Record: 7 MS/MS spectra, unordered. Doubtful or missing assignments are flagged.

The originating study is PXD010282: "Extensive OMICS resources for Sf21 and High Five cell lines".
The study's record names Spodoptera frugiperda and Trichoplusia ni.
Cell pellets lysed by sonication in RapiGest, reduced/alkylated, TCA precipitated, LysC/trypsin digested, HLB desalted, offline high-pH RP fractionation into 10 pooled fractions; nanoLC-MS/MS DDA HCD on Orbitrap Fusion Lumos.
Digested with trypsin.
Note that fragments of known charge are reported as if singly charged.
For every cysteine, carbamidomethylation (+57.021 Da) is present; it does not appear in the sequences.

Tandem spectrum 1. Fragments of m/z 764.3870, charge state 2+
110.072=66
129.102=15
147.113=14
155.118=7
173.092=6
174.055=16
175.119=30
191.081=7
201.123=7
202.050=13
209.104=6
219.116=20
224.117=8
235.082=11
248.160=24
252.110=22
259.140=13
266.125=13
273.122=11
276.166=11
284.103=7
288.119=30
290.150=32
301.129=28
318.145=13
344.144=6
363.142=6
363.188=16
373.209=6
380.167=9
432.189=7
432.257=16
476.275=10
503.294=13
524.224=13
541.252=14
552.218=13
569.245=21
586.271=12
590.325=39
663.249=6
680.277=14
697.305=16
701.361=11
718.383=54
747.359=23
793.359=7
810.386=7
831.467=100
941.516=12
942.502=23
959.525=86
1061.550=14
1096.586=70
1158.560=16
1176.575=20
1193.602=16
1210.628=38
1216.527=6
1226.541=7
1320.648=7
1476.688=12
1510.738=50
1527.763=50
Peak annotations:
ion	m/z
y1	175.12
y2	276.17
y4	432.26
y5	503.29
y6	590.33
y7	718.38
y8	831.47
y9	959.53
y10	1096.59
y11	1210.63
b2	318.15
b3	432.19
b4	569.25
b5	697.31
b6	810.39
y2-NH3	259.14
y7-NH3	701.36
y9-H2O	941.52
y9-NH3	942.50
y11-NH3	1193.60
b4-NH3	552.22
b5-NH3	680.28
b6-NH3	793.36
a1	191.08
a2	290.15
a4	541.25
parent	1527.76
int. VT	201.12
int. NH	252.11
int. HQ	266.13
int. NHQ	380.17
imm(H)	110.07
Suggested sequence: W(+31.99)VNHQLQSAGVTR
P(correct): 0.90
Next best: none in contention
Molecular formula: C65H102N22O21
Mass error: +0.3 ppm
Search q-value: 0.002

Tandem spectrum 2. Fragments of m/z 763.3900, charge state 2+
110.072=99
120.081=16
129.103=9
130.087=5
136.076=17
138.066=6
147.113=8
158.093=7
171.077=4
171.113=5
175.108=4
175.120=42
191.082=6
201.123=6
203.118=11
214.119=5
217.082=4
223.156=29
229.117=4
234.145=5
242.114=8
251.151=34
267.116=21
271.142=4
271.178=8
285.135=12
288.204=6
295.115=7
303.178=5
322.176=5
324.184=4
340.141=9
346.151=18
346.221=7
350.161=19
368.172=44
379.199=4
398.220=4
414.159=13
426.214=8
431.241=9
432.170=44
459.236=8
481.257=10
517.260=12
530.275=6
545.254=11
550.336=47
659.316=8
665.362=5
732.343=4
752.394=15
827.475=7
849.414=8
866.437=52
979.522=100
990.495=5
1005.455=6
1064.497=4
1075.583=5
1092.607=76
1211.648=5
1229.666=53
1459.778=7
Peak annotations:
ion	m/z
y1	175.12
y2	288.20
y4	550.34
y5	665.36
y6	752.39
y7	866.44
y8	979.52
y9	1092.61
y10	1229.67
b2	295.12
b3	432.17
b4	545.25
y1-NH3	158.09
y2-NH3	271.18
y7-NH3	849.41
y8-H2O++	481.26
y9-NH3	1075.58
y10-H2O	1211.65
b3-CH4SO	368.17
b3-H2O	414.16
a2	267.12
a4	517.26
int. HL-CO	223.16
int. HL	251.15
int. FH	285.14
int. FHL	398.22
imm(H)	110.07
imm(F)	120.08
imm(Y)	136.08
Suggested sequence: M(+15.99)FHLLNSDYVLR picked at isotope +2
P(correct): 0.99
Next best: none in contention
Molecular formula: C69H106N18O19S
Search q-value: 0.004

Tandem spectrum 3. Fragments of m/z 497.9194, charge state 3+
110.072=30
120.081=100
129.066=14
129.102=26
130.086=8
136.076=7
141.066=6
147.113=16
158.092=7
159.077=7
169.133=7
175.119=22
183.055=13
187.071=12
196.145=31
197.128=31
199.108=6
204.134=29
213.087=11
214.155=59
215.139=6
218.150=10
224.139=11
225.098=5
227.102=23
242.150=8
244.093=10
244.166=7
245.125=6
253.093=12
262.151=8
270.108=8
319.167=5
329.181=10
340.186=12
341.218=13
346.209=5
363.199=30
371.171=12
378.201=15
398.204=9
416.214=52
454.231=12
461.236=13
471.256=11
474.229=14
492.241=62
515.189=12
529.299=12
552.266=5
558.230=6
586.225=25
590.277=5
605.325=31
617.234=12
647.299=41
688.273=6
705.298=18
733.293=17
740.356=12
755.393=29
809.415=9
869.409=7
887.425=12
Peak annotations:
ion	m/z
y1	175.12
y2	262.15
y3	363.20
y4	492.24
y5	605.33
y7	809.42
b4	471.26
b7	740.36
b8	887.43
y1-NH3	158.09
y2-NH3	245.13
y4-H2O	474.23
b3-NH3	340.19
b4-NH3	454.23
b8-H2O	869.41
int. PN(+0.98)G	270.11
imm(F)	120.08
Suggested sequence: KLDNPN(+0.98)GFIETSR
P(correct): 0.90
Next best: none in contention
Molecular formula: C64H102N18O23
Mass error: -0.1 ppm
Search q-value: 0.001

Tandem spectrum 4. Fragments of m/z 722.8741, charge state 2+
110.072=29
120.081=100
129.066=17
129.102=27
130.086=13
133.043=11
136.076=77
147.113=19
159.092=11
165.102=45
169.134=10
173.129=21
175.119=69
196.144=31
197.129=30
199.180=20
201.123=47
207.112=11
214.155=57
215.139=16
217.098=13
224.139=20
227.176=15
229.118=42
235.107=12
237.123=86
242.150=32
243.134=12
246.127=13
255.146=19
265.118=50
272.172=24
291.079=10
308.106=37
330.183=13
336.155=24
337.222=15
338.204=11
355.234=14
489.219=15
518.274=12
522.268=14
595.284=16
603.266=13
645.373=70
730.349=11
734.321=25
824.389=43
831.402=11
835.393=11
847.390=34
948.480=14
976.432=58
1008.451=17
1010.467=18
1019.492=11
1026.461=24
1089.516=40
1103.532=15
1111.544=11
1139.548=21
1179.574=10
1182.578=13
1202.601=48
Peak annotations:
ion	m/z
y1	175.12
y2	272.17
y4	489.22
y5	603.27
y7	847.39
y8	976.43
y9	1089.52
y10	1202.60
b2	242.15
b3	355.23
y2-NH3	255.15
b2-H2O	224.14
b3-H2O	337.22
b3-NH3	338.20
a2	214.16
imm(C(cam))	133.04
Suggested sequence: QILIELMNGCPR picked at isotope +1
P(correct): 0.99
Next best: none in contention
Molecular formula: C61H106N18O18S2
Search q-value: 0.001
Organism: Spodoptera frugiperda

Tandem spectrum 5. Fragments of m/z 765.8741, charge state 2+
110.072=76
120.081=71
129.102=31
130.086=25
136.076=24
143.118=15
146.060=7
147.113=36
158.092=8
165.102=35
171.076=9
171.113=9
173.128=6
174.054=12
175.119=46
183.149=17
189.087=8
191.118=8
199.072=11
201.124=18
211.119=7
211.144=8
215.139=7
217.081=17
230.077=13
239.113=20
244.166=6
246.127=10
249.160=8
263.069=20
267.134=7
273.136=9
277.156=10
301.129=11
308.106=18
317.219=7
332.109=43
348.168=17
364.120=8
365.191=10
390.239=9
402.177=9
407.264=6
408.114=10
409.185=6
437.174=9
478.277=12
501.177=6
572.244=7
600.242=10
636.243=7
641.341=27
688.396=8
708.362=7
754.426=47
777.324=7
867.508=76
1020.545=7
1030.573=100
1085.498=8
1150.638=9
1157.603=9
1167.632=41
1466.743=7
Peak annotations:
ion	m/z
y1	175.12
y2	365.19
y3	478.28
y4	641.34
y5	754.43
y6	867.51
y7	1030.57
y8	1167.63
b2	263.07
b3	364.12
b4	501.18
b6	777.32
y1-NH3	158.09
y2-NH3	348.17
b2-CH4SO	199.07
b5-CH4SO	600.24
int. DT-CO	189.09
int. TH-CO	211.12
int. DT	217.08
int. TH	239.11
int. YL-CO	249.16
int. HY-CO	273.14
int. YL	277.16
int. HY	301.13
int. YLL	390.24
int. THY	402.18
imm(H)	110.07
imm(Y)	136.08
Suggested sequence: M(+15.99)DTHYLLYIW(+3.99)R
P(correct): 0.90
Next best: none in contention
Molecular formula: C71H103N17O19S
Mass error: -0.0 ppm
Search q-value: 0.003

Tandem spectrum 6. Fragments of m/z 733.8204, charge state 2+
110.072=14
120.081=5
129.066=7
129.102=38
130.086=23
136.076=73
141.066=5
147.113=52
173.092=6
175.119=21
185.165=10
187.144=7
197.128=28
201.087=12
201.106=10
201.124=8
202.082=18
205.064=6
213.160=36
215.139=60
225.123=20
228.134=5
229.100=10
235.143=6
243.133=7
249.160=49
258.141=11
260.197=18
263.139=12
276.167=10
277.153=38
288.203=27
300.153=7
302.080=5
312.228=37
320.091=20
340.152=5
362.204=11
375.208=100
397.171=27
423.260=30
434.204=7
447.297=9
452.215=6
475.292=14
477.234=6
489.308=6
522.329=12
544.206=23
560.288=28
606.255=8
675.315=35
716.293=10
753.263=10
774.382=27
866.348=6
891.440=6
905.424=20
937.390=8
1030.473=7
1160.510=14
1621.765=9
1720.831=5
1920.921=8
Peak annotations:
ion	m/z
y1	147.11
y6	753.26
y7	866.35
y8	937.39
b2	202.08
y1-H2O	129.10
y1-NH3	130.09
Suggested sequence: SNLDVALGCDNCK picked at isotope +1
P(correct): 0.55
Next best: SN(+0.98)LDVALGCDNCK (prob. 0.05)
The 1 Da shift has two readings: isotope or deamidation.

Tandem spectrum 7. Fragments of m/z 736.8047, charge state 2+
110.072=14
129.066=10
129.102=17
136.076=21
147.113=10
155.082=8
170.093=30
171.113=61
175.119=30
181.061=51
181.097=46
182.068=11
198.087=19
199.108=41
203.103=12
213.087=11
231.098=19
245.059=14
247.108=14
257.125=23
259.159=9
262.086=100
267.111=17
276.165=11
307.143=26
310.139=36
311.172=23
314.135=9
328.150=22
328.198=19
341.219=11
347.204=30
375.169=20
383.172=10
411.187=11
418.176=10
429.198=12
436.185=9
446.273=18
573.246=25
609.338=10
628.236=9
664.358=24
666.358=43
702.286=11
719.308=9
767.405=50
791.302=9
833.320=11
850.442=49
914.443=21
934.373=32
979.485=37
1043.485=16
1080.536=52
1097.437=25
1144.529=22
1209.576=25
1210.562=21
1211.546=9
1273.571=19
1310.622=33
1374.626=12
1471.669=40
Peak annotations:
ion	m/z
y1	147.11
y2	307.14
y3	436.19
y4	573.25
y5	702.29
y6	833.32
y7	934.37
y8	1097.44
b2	262.09
b3	375.17
y1-H2O	129.10
y3-H2O	418.18
b2-CH4SO	198.09
b2-NH3	245.06
b3-CH4SO	311.17
imm(H)	110.07
imm(Y)	136.08
Suggested sequence: NM(+15.99)LYTMEHECK picked at isotope +1
P(correct): 0.99
Next best: none in contention
Molecular formula: C60H94N16O21S3
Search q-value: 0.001